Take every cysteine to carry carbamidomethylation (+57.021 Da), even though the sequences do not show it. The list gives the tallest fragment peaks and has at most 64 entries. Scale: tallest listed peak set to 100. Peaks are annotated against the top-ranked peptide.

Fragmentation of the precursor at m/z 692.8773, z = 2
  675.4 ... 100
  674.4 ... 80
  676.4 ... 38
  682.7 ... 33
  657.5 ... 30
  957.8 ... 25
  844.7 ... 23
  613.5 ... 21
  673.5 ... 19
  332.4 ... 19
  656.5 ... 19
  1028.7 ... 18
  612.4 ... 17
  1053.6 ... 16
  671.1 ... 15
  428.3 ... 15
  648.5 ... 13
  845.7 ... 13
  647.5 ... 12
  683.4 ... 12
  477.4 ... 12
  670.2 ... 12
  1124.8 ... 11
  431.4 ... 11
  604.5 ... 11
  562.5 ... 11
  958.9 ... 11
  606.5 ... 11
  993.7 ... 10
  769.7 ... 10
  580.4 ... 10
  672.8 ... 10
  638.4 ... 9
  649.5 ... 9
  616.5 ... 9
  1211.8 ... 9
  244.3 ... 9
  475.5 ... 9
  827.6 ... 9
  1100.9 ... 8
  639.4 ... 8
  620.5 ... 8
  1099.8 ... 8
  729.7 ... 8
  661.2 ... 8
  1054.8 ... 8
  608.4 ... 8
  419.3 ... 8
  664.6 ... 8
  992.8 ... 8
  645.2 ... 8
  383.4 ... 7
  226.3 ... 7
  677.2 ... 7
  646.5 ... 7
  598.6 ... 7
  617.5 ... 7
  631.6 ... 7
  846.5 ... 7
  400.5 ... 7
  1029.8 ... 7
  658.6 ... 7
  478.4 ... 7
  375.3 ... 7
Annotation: 244.3 [y2-17] | 332.4 [y3] | 400.5 [a5] | 428.3 [b5] | 431.4 [y4] | 616.5 [y6] | 638.4 [b7-18] | 656.5 [b7] | 729.7 [y7] | 769.7 [b8] | 844.7 [y8] | 845.7 [y8 M+1] | 957.8 [y9] | 958.9 [y9 M+1] | 1028.7 [y10] | 1029.8 [y10 M+1] | 1053.6 [b11] | 1054.8 [b11 M+1] | 1099.8 [y11] | 1124.8 [b12]
Leading candidate: DGIAALDLNAVANK
Confidence in the match: 0.99
Modified residues: none; Chemical formula: C59H101N17O21; Calculated mass: 1383.7358 Da; Intensity explained: 28%; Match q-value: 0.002; Protein's organism: Homo sapiens; Measured neutral mass: 1383.740 Da; Specificity: one end was not made by the enzyme; Order not fixed by the main ion series: D1-I3, N9-A10, N13-K14

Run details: The sample is from Homo sapiens. The peptides result from digestion with trypsin. Method used for fragmentation: CID. The fragment scans are low resolution (about ±0.5 m/z).